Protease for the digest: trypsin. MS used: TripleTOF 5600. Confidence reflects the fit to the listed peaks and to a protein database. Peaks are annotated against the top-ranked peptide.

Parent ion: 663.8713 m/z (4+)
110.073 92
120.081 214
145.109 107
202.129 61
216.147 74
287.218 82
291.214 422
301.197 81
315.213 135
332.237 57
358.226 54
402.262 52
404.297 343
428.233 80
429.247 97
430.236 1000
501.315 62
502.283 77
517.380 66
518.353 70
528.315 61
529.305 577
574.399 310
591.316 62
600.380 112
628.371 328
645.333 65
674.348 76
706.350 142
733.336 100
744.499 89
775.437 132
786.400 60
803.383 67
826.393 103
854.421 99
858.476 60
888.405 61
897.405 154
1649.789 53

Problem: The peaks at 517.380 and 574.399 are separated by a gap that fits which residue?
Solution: Observed difference: 57.019. Matching residue: glycine (G). Residue mass: 57.021.

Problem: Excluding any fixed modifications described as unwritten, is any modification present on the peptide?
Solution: Yes, namely an iTRAQ 4-plex tag on the N-terminus, an iTRAQ 4-plex tag on K11 and an iTRAQ 4-plex tag on K21.

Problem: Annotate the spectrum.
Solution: y1 at 291.21; y2 at 404.30; y3 at 517.38; y4 at 574.40; y6 at 744.50; b1 at 202.13; b2 at 315.21; b3 at 430.24; b4 at 529.31; b5 at 628.37; b6 at 775.44; b7-H2O at 858.48; a2 at 287.22; a5 at 600.38; F immonium at 120.08; whole tag at 145.11

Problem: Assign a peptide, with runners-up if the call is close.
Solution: {"(itraq4)-GLDVVFTTTAK(itraq4)NDEEGLGLLK(itraq4)": "99%"}

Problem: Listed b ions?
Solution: b1, b2, b3, b4, b5 and b6.

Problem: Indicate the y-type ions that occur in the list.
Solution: y1, y2, y3, y4 and y6.

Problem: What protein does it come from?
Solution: Large ribosomal subunit protein uL5 (rplE, A0A2W1K7E4), residues 152 to 172.

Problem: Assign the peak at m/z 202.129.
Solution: That peak, m/z 202.129, is b1: the first residue (G), charge 1+.